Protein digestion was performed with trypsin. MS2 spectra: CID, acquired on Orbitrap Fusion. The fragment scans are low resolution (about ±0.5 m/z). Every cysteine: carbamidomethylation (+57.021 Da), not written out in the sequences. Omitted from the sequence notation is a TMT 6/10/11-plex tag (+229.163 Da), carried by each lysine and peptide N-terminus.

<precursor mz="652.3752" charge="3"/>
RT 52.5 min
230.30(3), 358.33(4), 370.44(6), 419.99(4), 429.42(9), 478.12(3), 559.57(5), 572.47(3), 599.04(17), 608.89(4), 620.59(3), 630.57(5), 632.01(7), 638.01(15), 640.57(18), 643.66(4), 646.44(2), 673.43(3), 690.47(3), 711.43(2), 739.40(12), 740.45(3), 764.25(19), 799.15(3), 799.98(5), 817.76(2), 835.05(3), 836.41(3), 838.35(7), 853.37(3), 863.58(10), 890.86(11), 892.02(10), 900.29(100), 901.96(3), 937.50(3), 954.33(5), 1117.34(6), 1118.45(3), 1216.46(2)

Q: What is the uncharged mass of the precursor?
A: The neutral mass is 1954.104 Da, from (m/z − 1.00728) × 3.

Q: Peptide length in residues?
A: Number of residues: 14.

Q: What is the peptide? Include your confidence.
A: GAAPNVVYTYTGKR (prob. 0.99)

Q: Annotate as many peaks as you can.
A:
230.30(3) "n/a", 358.33(4) "b2", 370.44(6) "n/a", 419.99(4) "b7^2", 429.42(9) "b3", 478.12(3) "n/a", 559.57(5) "y7^2", 572.47(3) "y3-NH3", 599.04(17) "n/a", 608.89(4) "y8^2", 620.59(3) "n/a", 630.57(5) "n/a", 632.01(7) "n/a", 638.01(15) "n/a", 640.57(18) "b5", 643.66(4) "n/a", 646.44(2) "parent-H2O^3", 673.43(3) "y4-NH3", 690.47(3) "y4", 711.43(2) "a6", 739.40(12) "b6", 740.45(3) "b6 13C", 764.25(19) "y11^2", 799.15(3) "n/a", 799.98(5) "n/a", 817.76(2) "n/a", 835.05(3) "y13^2", 836.41(3) "y5-NH3", 838.35(7) "b7", 853.37(3) "y5", 863.58(10) "n/a", 890.86(11) "b13^2", 892.02(10) "n/a", 900.29(100) "n/a", 901.96(3) "n/a", 937.50(3) "y6-NH3", 954.33(5) "n/a", 1117.34(6) "n/a", 1118.45(3) "n/a", 1216.46(2) "n/a"

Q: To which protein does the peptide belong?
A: Cleavage and polyadenylation specificity factor subunit 6 (CPSF6, Q16630), residues 67 to 80.

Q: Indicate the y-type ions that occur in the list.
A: y4, y5, y7, y8, y11 and y13.

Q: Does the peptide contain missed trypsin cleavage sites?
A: Count: 1. Location: after K13.

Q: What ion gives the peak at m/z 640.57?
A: The peak at m/z 640.57 belongs to b5, i.e. the first 5 residues (GAAPN), charge 1+.